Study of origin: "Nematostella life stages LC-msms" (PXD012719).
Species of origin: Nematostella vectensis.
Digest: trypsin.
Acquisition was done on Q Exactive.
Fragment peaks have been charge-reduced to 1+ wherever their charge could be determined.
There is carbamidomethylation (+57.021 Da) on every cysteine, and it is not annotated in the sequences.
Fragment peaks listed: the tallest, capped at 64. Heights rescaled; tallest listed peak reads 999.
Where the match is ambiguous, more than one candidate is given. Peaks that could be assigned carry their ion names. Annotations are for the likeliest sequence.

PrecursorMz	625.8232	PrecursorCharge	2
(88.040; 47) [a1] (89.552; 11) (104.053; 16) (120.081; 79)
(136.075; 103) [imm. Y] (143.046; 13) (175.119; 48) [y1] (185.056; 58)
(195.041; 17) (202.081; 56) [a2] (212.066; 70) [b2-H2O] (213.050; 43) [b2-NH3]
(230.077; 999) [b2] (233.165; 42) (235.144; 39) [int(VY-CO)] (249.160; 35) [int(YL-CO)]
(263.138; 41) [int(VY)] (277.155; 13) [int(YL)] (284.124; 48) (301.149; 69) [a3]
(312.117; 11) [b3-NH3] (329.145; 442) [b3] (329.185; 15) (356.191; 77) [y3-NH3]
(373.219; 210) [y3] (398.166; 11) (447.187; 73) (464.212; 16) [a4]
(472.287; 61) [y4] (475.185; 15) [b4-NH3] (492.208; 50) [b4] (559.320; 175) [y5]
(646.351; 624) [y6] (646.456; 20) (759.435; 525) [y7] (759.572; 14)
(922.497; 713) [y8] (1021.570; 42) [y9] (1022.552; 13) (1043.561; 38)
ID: DNVYLSSVPTR (firm, 99%)
Mods: none
Theoretical neutral mass: 1249.6303 Da
Error: +1.3 ppm
Matched intensity: 91%
Bond coverage: 8 of 10
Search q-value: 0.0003
Source protein: 3-keto-disaccharide hydrolase domain-containing protein (NEMVEDRAFT_v1g246689, A7SQ30)
Taxon: Nematostella vectensis
Neutral mass: 1249.632 Da
Order taken from the database: D1-N2, P9-T10